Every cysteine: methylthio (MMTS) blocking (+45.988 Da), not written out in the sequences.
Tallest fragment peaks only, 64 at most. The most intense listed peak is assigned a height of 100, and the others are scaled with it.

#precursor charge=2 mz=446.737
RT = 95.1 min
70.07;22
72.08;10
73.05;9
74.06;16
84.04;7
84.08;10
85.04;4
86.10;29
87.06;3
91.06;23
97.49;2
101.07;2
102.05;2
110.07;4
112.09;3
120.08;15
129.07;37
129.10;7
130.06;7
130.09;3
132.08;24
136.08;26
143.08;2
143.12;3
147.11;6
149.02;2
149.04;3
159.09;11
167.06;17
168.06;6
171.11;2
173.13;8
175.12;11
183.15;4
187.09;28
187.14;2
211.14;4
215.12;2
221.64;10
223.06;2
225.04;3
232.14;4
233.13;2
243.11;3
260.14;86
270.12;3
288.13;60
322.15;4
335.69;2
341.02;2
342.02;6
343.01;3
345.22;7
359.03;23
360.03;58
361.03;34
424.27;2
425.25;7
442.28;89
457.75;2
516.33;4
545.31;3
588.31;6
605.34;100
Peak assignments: 175.12 (y1 +R), 232.14 (y2 +G), 345.22 (y3 +L), 442.28 (y4 +P), 221.64 (y4++), 605.34 (y5 +Y), 288.13 (b2 +TW), 215.12 (y2-NH3), 424.27 (y4-H2O), 425.25 (y4-NH3), 588.31 (y5-NH3), 270.12 (b2-H2O), 74.06 (a1), 260.14 (a2), 143.12 (int LG-CO), 171.11 (int LG), 183.15 (int PL-CO), 211.14 (int PL), 70.07 (imm. P), 86.10 (imm. L/I), 112.09 (imm. R-NH3), 136.08 (imm. Y), 159.09 (imm. W)
Top hit: TWYPLGR
Estimated confidence: high, 99%
Monoisotopic mass: 891.4603 Da; Intensity explained: 56%; Bond coverage: 5 of 6; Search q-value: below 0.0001; Protein: Dolichyl-diphosphooligosaccharide--protein glycosyltransferase subunit STT3 (STT3, P39007); Residues: 74-80; Measured neutral mass: 891.459 Da

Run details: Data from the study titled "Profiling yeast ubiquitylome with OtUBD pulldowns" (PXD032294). Sample from Saccharomyces cerevisiae. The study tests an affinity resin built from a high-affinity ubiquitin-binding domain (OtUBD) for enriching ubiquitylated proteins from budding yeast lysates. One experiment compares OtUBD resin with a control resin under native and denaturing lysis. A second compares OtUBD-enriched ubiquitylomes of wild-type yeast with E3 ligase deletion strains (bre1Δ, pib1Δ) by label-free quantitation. Conditions of this sample: material: whole cell lysate, affinity pulldown eluate; medium: YPD; time: mid-exponential phase. Enzyme: trypsin. The data come from Q Exactive.